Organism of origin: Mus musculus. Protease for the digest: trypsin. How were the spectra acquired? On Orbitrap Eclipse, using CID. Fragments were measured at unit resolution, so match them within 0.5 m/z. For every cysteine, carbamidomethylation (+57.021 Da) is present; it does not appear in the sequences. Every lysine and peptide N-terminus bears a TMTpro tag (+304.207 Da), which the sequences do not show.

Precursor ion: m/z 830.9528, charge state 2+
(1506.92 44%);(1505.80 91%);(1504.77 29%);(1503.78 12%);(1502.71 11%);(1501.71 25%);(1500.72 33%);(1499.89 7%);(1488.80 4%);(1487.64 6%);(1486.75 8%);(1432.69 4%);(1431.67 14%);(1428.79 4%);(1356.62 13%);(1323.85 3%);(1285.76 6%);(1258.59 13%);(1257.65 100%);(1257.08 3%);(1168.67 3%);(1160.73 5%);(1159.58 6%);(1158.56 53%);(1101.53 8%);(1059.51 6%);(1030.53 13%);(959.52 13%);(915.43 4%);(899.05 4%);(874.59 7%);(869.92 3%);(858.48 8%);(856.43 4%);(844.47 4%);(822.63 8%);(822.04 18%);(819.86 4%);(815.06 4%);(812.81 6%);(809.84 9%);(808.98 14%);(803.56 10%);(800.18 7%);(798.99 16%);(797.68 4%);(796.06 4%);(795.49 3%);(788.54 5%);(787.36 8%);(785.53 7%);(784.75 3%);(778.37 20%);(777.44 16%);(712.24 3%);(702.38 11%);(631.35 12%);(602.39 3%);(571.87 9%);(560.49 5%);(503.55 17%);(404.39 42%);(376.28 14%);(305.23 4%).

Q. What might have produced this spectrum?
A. VVGAATAGQTYYR
Probability correct: 99%

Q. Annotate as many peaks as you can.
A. a1 at 376.28, b1 at 404.39, b2 at 503.55, b3 at 560.49, y4 at 602.39, b4 at 631.35, b5 at 702.38, b6-H2O at 785.53, y6 at 787.36, y6+i at 788.54, b6 at 803.56, precursor-H2O^2 at 822.04, y7 at 858.48, b7 at 874.59, y8 at 959.52, y9 at 1030.53, b9 at 1059.51, y10 at 1101.53, y11 at 1158.56, y11+i at 1159.58, b10 at 1160.73, y12 at 1257.65, y12+i at 1258.59, b11 at 1323.85, b12 at 1486.75, b12+i at 1487.64

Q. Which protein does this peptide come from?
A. Cyclic nucleotide-gated channel beta-1 (Cngb1, E1AZ71), residues 958 to 970.

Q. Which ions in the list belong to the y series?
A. y4, y6, y7, y8, y9, y10, y11 and y12.